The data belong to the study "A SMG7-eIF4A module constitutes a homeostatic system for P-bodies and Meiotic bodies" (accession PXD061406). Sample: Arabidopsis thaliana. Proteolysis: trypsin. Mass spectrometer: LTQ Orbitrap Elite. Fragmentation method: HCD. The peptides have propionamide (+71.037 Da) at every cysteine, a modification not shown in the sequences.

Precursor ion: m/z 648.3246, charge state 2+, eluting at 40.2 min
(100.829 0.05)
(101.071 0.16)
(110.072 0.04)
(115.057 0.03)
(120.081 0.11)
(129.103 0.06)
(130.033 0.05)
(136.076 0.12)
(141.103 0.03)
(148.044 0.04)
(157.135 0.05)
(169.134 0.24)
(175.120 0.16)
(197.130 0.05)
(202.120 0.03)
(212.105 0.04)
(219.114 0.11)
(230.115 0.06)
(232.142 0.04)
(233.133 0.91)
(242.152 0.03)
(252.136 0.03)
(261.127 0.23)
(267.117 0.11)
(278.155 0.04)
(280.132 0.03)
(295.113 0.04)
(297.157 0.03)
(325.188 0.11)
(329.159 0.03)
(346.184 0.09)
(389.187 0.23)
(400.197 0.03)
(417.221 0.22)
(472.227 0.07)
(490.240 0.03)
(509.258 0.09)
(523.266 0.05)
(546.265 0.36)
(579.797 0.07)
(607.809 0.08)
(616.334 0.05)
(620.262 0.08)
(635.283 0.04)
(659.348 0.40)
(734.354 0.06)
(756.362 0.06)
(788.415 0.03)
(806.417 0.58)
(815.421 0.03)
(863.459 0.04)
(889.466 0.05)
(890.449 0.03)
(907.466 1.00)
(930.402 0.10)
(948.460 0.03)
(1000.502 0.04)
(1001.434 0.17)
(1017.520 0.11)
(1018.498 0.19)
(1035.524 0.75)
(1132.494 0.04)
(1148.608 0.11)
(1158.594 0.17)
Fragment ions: 907.466: y_8, 233.133: a_2, 1035.524: y_9, 806.417: y_7, 659.348: y_6, 546.265: y_5, 389.187: b_3, 261.127: b_2, 417.221: y_4, 1018.498: y_9-NH3, 101.071: imm. Q, 175.120: y_1, 120.081: imm. F, 1148.608: y_10, 325.188: b_3-CH4SO, 1017.520: y_9-H2O, 509.258: y_9-H2O²⁺, 346.184: y_3, 472.227: b_4-H2O, 230.115: QT internal, 197.130: b_2-CH4SO, 232.142: y_2, 212.105: QT-H2O internal, 242.152: LQ internal, 202.120: QT-CO internal, 788.415: y_7-H2O, 490.240: b_4, 329.159: y_3-NH3, 400.197: y_4-NH3
Sequence: M(+15.99)LQTFLEANGR
Confidence in the match: 0.99
Close rivals: none found
Modifications: oxidation on M1
Molecular formula: C55H90N16O18S
Precursor error: +0.5 ppm
Bond coverage: 10 of 10
From protein: Magnesium-chelatase subunit ChlH, chloroplastic (CHLH, Q9FNB0)
Organism: Arabidopsis thaliana
Precursor neutral mass: 1294.635 Da
Order not shown by the fragments: none